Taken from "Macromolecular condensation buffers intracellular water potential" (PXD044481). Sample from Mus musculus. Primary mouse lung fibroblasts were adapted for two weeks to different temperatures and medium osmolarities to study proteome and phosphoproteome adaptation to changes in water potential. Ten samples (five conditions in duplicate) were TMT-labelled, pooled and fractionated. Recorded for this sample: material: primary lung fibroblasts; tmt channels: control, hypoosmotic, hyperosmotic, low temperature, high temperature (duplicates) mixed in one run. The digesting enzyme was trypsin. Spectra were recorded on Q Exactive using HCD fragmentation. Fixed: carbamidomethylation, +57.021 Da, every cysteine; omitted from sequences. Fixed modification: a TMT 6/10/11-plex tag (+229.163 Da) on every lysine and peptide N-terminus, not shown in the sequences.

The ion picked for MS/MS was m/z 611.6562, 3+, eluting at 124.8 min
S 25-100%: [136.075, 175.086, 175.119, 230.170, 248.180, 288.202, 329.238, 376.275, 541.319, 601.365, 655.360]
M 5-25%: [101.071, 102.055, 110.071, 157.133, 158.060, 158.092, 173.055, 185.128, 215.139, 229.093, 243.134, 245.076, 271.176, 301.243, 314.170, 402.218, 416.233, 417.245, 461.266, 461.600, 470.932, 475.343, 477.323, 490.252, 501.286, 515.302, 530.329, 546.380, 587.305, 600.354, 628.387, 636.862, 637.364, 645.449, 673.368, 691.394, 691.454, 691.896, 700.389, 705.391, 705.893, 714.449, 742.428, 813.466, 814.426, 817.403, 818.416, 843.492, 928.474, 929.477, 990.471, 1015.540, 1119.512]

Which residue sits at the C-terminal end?
Arginine, i.e. R.

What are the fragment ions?
175.119 → y1 +R
288.202 → y2 +L
417.245 → y3 +E
530.329 → y4 +I
601.365 → y5 +A
714.449 → y6 +I
843.492 → y7 +E
1015.540 → y9 +GD
329.238 → b1 +V
541.319 → b3 +PD
655.360 → b4 +N
818.416 → b5 +Y
990.471 → b7 +GD
1119.512 → b8 +E
158.092 → y1-NH3
271.176 → y2-NH3
301.243 → a1
157.133 → internal-IA-CO
173.055 → internal-GD
185.128 → internal-IA
215.139 → internal-EI-CO
243.134 → internal-EI
245.076 → internal-DE
314.170 → internal-EIA
102.055 → imm(E)
136.075 → imm(Y)
230.170 → cleaved tag

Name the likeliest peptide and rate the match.
VPDNYGDEIAIELR (0.99)